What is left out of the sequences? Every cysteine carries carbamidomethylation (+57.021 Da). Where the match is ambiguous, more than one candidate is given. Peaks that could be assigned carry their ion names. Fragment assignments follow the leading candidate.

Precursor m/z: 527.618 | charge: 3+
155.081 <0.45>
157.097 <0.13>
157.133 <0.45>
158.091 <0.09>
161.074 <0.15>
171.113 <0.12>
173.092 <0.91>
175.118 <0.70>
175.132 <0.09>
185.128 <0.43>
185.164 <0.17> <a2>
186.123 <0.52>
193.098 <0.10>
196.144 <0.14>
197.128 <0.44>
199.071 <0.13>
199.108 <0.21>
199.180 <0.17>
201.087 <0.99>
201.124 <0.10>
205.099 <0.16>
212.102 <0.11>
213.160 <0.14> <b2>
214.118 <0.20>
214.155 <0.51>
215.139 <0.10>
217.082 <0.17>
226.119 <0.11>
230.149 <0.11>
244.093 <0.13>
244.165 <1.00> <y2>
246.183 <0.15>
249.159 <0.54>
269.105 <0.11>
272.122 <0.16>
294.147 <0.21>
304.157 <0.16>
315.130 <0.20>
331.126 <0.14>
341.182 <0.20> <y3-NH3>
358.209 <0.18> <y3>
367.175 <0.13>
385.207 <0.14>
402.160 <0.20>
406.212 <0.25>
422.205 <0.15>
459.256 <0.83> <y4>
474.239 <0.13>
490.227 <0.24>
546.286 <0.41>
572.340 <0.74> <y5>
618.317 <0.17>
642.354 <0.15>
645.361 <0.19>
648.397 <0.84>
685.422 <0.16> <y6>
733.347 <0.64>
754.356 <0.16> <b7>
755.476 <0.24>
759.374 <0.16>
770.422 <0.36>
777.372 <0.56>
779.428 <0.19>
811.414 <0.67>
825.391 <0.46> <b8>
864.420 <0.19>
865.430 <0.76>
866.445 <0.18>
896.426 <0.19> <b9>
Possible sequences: {"IVMHDTGAALLTNPK": "near certain"}
Elemental formula: C69H117N19O21S | Monoisotopic mass: 1579.8392 Da | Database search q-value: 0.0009 | From protein: High-affinity branched-chain amino acid transport ATP-binding protein BraG (braG, P21630) | Organism: Pseudomonas aeruginosa

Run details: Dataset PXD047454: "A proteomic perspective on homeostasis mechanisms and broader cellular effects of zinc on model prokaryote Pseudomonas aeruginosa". Species: Pseudomonas aeruginosa PAO1. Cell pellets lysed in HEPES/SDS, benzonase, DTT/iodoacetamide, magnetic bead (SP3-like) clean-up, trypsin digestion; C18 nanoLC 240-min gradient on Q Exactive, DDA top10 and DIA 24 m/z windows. Proteins were cut into peptides with trypsin. Measurements were performed with Q Exactive as the instrument.